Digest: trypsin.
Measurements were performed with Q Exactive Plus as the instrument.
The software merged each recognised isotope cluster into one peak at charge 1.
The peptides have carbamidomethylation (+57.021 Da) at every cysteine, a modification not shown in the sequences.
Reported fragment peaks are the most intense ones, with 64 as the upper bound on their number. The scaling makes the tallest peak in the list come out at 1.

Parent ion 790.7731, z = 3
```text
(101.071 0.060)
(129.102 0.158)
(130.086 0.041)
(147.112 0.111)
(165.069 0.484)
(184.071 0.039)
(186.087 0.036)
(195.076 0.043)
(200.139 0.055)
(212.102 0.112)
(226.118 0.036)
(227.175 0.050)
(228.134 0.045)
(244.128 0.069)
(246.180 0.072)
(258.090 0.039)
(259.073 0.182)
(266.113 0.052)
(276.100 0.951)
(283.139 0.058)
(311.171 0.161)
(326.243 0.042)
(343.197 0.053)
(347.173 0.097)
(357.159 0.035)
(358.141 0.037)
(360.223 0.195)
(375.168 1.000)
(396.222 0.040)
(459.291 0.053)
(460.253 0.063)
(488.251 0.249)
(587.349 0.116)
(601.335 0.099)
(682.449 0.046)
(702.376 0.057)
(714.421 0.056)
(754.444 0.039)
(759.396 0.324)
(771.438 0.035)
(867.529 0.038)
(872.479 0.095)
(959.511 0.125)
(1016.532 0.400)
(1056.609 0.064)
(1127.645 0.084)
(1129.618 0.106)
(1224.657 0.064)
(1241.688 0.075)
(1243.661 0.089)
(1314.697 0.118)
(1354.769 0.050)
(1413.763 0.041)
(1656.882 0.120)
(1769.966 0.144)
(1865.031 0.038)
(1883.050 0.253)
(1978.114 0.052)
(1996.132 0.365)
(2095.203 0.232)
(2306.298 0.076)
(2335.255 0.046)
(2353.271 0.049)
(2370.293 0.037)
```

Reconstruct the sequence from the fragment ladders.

The precursor's neutral mass is 2369.297 Da, given m/z 790.7731 and charge 3+.

The y series is read from the C-terminus and starts from water plus a proton (19.018):
y1 147.112: +128.094 = K
y2 246.180: +99.068 = V
y3 360.223: +114.043 = N
y4 459.291: +99.068 = V
y5 587.349: +128.058 = Q
y6 702.376: +115.027 = D
y7 759.396: +57.020 = G
y8 872.479: +113.083 = L/I
y9 959.511: +87.032 = S
y10 1016.532: +57.021 = G
y11 1129.618: +113.086 = L/I
y12 1243.661: +114.043 = N
y13 1314.697: +71.036 = A
y14 1413.763: +99.066 = V
y16 1656.882: +243.119 = a gap (could be D + K, or G + W, or R + S, in either order)
y17 1769.966: +113.084 = L/I
y18 1883.050: +113.084 = L/I
y19 1996.132: +113.082 = L/I
y20 2095.203: +99.071 = V
What remains between the final y ion and the whole peptide (MH+)? 275.10 = a gap (could be M(+15.99) + Q, in either order)

From the N-terminus, the b series, with one proton (1.007) as its origin:
b2 276.100: +275.093 = a gap (could be M(+15.99) + Q, in either order)
b3 375.168: +99.068 = V
b4 488.251: +113.083 = L/I
b5 601.335: +113.084 = L/I
b6 714.421: +113.086 = L/I
b(n) 1056.609: +342.188 = a gap (could be R + W, in either order)
b(n) 1127.645: +71.036 = A
b(n) 1241.688: +114.043 = N
b(n) 1354.769: +113.081 = L/I

From these steps alone: (275.093 Da)VLLL(243.119 Da)VANLGSLGDQVNVK. I and L are not distinguished.

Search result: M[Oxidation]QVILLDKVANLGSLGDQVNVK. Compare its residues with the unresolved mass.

M[Oxidation]Q weighs 275.094, for the gap of 275.093.
DK weighs 243.122, for the gap of 243.119.
Total: 2369.299 Da calculated, 2369.297 Da from the precursor.

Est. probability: 99%
Peak identities: 147.112 y1; 246.180 y2; 360.223 y3; 459.291 y4; 587.349 y5; 702.376 y6; 759.396 y7; 872.479 y8; 959.511 y9; 1016.532 y10; 1129.618 y11; 1243.661 y12; 1314.697 y13; 1413.763 y14; 771.438 y15 2+; 1656.882 y16; 1769.966 y17; 1883.050 y18; 1996.132 y19; 2095.203 y20; 276.100 b2; 375.168 b3; 488.251 b4; 601.335 b5; 714.421 b6; 1056.609 b9; 1127.645 b10; 1241.688 b11; 1354.769 b12; 129.102 y1-H2O; 130.086 y1-NH3; 343.197 y3-NH3; 1865.031 y18-H2O; 1978.114 y19-H2O; 212.102 b2-CH4SO; 258.090 b2-H2O; 259.073 b2-NH3; 311.171 b3-CH4SO; 357.159 b3-H2O; 358.141 b3-NH3; 1224.657 b11-NH3; 347.173 a3; 460.253 a4; 2370.293 prec; 186.087 int AN; 200.139 int QV-CO; 227.175 int IL; 228.134 int QV; 244.128 int DK; 326.243 int VIL; 101.071 imm(Q)